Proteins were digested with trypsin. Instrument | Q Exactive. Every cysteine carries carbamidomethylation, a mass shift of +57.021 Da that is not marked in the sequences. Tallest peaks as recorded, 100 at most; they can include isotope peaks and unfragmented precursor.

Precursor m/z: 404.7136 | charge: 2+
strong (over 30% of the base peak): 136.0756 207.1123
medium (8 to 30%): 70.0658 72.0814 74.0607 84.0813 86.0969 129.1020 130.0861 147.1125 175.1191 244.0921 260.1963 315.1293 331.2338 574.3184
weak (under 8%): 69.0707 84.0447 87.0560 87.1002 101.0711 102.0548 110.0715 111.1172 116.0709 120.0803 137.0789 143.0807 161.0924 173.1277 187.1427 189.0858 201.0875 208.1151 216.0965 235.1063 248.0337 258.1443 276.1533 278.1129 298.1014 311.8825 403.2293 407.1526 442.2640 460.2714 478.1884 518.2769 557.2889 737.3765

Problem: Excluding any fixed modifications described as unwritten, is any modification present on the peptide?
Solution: No modifications to list.

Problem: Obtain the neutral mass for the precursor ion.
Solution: Computed: 807.413 Da. Method: (m/z − 1.00728) × 2.

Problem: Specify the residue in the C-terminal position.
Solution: Lysine, written K.

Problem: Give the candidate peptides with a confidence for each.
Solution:
  AYNEALK - 99%

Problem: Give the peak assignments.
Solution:
84.04  imm E-H2O
84.08  imm K-NH3
86.10  imm L/I
87.06  imm N
87.10  imm L/I iso1
102.05  imm E
129.10  y_1-H2O
130.09  y_1-NH3
136.08  imm Y
137.08  imm Y iso1
147.11  y_1
201.09  internal EA
207.11  a_2
208.12  a_2 iso1
216.10  internal NE-CO
235.11  b_2
244.09  internal NE
260.20  y_2
278.11  internal YN
315.13  internal NEA
331.23  y_3
407.15  internal YNE
442.26  y_4-H2O
460.27  y_4
478.19  b_4
557.29  y_5-NH3
574.32  y_5
737.38  y_6